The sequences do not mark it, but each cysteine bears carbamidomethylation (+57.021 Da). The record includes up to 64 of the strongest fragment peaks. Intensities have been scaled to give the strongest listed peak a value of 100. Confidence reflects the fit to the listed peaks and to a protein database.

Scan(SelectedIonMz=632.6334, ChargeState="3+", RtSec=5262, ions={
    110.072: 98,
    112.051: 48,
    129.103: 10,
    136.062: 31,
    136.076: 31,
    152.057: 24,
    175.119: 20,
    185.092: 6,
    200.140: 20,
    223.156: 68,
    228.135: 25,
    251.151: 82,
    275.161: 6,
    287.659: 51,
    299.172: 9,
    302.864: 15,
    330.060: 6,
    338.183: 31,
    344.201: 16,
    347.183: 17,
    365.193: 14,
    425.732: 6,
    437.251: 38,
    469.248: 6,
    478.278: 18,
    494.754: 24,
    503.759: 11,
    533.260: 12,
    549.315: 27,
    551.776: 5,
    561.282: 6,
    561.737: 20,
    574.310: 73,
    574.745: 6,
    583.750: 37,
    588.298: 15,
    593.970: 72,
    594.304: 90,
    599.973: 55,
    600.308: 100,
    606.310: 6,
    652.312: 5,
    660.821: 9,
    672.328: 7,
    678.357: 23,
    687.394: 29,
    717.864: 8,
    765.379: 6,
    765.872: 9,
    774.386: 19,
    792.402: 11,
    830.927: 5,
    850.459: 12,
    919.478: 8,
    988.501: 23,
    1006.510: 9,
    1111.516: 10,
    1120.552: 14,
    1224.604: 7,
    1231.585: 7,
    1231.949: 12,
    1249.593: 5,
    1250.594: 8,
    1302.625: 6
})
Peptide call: HLNLAENSS(+79.97)YIHVYR (prob. 50%); or HLNLAENS(+79.97)SYIHVYR (prob. 45%)
The site of the modification is ambiguous.
Source protein: Protein kinase C and casein kinase substrate in neurons protein 1 (PACSIN1, Q9BY11)
Assignments, taking the likeliest candidate:
* 175.119 = y1
* 338.183 = y2
* 437.251 = y3
* 574.310 = y4
* 287.659 = y4^2+
* 687.394 = y5
* 344.201 = y5^2+
* 850.459 = y6
* 425.732 = y6^2+
* 251.151 = b2
* 365.193 = b3
* 478.278 = b4
* 549.315 = b5
* 275.161 = b5^2+
* 678.357 = b6
* 792.402 = b7
* 919.478 = y7-H3PO4
* 1006.510 = y8-H3PO4
* 503.759 = y8-H3PO4^2+
* 1120.552 = y9-H3PO4
* 1249.593 = y10-H3PO4
* 660.821 = y11-H3PO4^2+
* 830.927 = y14-H3PO4^2+
* 347.183 = b3-H2O
* 774.386 = b7-H2O
* 1111.516 = b10-H3PO4
* 1224.604 = b11-H3PO4
* 223.156 = a2
* 599.973 = prec-H3PO4^3+
* 200.140 = internal LN-CO
* 228.135 = internal LN
* 299.172 = internal NLA
* 110.072 = imm H
* 136.076 = imm Y
* 600.308 = prec-H3PO4^3+ isotope

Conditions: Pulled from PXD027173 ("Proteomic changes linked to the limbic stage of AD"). Sample organism: Homo sapiens. Recorded for this sample: material: brain tissue, entorhinal cortex; clinical group: Alzheimer's disease (Braak stage III-IV); extract: Fe(III)-IMAC phosphopeptide enrichment. Protease used: trypsin. Mass spectrometer: Q Exactive HF. Fragmentation method: HCD.